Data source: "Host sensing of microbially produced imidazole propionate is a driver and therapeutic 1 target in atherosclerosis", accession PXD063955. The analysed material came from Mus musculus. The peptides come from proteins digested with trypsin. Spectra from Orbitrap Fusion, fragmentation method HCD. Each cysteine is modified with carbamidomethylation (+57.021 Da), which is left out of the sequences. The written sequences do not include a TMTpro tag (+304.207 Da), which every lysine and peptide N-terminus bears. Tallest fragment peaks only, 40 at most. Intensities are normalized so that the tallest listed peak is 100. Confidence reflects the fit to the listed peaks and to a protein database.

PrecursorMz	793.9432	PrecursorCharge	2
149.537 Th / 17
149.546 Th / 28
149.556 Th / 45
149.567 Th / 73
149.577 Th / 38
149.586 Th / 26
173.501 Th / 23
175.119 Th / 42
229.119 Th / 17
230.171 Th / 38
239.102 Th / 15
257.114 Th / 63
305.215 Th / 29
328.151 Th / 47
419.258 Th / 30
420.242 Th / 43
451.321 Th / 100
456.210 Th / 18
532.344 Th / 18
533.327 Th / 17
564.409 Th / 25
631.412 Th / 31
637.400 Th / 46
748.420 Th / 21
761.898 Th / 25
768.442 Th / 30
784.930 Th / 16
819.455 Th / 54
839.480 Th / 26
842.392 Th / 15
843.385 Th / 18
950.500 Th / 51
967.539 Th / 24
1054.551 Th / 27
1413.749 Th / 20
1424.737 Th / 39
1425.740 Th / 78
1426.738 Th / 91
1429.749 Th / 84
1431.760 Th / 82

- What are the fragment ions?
  451.32,y1
637.40,y2
768.44,y3
839.48,y4
967.54,y5
420.24,b1
533.33,b2
748.42,b4
819.46,b5
950.50,b6
305.22,whole tag

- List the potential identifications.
  DLSQAMWK, probability 99%

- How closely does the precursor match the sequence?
  A theoretical m/z of 793.9464 puts the error at -4.1 ppm.